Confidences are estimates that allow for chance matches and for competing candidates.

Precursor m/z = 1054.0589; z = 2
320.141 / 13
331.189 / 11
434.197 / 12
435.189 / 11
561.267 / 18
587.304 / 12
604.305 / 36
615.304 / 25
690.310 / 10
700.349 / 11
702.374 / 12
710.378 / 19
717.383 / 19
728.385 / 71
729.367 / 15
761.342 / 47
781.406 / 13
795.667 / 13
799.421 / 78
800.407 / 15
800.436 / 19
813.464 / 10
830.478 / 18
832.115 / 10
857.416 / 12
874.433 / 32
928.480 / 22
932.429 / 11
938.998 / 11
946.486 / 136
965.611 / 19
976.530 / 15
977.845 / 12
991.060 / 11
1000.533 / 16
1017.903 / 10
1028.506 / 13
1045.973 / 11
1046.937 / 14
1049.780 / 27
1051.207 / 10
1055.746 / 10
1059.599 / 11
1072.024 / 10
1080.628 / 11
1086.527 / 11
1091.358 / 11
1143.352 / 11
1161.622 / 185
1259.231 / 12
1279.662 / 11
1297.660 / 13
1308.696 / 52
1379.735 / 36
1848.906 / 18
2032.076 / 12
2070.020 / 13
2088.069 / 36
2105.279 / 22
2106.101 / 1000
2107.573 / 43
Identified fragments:
434.197,y4
587.304,a6
604.305,y6
615.304,b6
700.349,y7-NH3
710.378,b7-H2O
717.383,y7
728.385,b7
781.406,b8-H2O
799.421,b8
830.478,y8
928.480,b9-H2O
946.486,b9
1161.622,y11
1308.696,y12
1379.735,y13
Proposed peptide: VESADLLAFPAYLLGIDSGR
Assignment confidence: fairly high
Elemental formula: C96H151N23O30
Cleavages seen: 8 of 19
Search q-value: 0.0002
Source protein: Myosin IF (MYO1F, F1MMC7)
Position in protein: 305-324

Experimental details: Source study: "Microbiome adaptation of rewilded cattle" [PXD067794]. Sample source (organism): Bos taurus. The digesting enzyme was trypsin. Spectra were acquired on timsTOF Pro.